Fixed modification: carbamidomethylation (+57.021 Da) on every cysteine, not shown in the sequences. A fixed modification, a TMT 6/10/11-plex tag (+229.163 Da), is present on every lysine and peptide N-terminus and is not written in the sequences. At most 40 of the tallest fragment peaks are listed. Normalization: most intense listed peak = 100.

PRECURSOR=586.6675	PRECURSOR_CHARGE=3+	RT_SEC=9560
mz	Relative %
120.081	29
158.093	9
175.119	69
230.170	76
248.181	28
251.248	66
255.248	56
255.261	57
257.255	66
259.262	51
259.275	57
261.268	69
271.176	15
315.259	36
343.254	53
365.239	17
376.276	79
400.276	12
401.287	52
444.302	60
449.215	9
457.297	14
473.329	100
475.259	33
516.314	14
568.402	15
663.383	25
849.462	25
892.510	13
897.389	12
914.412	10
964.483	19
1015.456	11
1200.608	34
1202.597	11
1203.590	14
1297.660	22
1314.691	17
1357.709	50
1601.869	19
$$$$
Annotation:
* 175.12 = y1
* 401.29 = y3
* 516.31 = y4
* 663.38 = y5
* 849.46 = y6
* 964.48 = y7
* 1314.69 = y10
* 343.25 = b1
* 444.30 = b2
* 1357.71 = b9
* 158.09 = y1-NH3
* 271.18 = y2-NH3
* 1200.61 = y9-NH3
* 1297.66 = y10-NH3
* 892.51 = b6-NH3
* 315.26 = a1
* 120.08 = imm. F
* 230.17 = intact tag
Possible sequences:
#1 ITPPRDWFDLIR, high, 99%
Elemental formula: C80[13C]4H129N20[15N]O20
Calculated monoisotopic mass: 1756.9827 Da
Intensity explained: 43%
Bonds covered: 8 of 11
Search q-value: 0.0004
Protein: U3 small nucleolar RNA-associated protein 19 (MGAL_10B074405, A0A8B6CMH0)
Position in protein: 472-483
Taxon: Mytilus galloprovincialis
Measured neutral mass: 1756.981 Da
Order not shown by the fragments: P3-R5

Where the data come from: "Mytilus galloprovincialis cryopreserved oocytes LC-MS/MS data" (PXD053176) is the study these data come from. The sample analysed here came from Mytilus galloprovincialis. Enzyme: trypsin. Analysis was carried out on LTQ Orbitrap Elite.